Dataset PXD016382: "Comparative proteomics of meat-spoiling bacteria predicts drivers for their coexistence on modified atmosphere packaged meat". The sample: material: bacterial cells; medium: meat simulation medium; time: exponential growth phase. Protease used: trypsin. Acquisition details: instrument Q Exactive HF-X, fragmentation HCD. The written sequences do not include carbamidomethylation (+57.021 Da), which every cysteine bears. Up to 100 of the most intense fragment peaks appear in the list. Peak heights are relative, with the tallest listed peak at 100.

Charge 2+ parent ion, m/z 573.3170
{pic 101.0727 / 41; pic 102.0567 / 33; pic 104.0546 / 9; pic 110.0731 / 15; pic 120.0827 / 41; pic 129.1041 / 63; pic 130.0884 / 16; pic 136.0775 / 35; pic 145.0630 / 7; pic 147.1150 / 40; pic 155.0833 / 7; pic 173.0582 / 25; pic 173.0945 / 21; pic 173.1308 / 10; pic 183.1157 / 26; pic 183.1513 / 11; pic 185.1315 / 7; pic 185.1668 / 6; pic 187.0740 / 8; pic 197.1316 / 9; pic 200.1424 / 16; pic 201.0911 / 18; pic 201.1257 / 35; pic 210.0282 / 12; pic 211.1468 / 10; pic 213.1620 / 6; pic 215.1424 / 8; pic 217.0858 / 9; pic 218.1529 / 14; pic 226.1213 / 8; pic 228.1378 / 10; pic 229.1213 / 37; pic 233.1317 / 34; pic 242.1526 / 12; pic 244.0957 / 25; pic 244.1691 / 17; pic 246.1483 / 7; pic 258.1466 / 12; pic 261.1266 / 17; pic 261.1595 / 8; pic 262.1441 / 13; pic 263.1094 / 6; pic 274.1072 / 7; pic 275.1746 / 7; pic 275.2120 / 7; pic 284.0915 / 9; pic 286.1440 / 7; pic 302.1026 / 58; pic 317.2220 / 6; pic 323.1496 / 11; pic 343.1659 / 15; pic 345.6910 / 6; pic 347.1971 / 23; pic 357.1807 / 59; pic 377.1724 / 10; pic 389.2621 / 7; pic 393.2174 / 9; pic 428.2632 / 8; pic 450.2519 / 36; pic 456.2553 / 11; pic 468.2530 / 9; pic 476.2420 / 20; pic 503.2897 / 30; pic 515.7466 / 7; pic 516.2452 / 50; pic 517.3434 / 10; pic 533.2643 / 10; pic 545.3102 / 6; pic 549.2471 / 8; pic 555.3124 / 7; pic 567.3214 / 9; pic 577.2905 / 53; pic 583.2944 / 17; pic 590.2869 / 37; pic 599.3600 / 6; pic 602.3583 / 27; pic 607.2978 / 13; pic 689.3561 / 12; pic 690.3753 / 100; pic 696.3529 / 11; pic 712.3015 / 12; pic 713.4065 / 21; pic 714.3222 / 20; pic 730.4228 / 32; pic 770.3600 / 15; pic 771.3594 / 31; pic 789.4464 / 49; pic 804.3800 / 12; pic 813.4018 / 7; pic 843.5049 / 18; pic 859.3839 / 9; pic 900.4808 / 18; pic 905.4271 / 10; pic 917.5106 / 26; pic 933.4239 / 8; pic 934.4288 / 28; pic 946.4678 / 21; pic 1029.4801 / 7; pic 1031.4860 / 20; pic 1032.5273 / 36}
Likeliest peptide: LDQVLTEAEK (98%)
Share of listed intensity explained: 38%
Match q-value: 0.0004
Protein: Putative competence-damage inducible protein (cinA, A0AAW9JPA7)
Location: 49-58
Organism: Carnobacterium maltaromaticum
Measured neutral mass: 1144.619 Da
Residues the ladder does not order: A8-E9
Fragment annotation:
  690.38 y6
  129.10 y1-H2O
  357.18 b3
  577.29 y5
  789.45 y7
  101.07 imm Q
  147.12 y1
  229.12 b2
  1032.53 y9
  450.25 y8-H2O++
  201.13 a2
  102.06 imm E
  917.51 y8
  347.20 y3
  476.24 y4
  900.48 y8-NH3
  130.09 y1-NH3
  343.17 internal-DQV
  258.15 y2-H2O
  456.26 b4
  345.69 y6++
Probable co-eluting peptide: TTHTAAMVTDVGGVDDK (3+, m/z 573.28): y2 262.14, y3 377.17, y5 533.26, b6 583.29, y6 590.29, y7 689.36, y8 804.38, b8 813.40, y9 905.43, b10 1029.48